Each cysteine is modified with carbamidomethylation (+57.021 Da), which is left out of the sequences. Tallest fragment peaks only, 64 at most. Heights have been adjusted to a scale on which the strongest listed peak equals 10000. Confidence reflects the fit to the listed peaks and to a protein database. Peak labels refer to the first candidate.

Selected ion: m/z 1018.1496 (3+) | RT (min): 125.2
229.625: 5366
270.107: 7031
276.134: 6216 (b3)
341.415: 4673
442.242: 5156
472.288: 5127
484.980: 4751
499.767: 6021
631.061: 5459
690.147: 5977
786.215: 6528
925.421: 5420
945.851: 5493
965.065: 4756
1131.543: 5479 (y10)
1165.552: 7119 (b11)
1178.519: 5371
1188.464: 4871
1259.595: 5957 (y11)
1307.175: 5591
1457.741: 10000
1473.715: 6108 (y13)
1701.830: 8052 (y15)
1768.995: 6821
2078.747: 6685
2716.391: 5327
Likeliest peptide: GAFFGEGKEEIWLDDVQCTGHESSLLK
P(correct): 60%

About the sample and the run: organism=Sparus aurata. Sample conditions: material: liver; trial: net handling; time: 45 days. Cleaved with trypsin. Run on Q Exactive.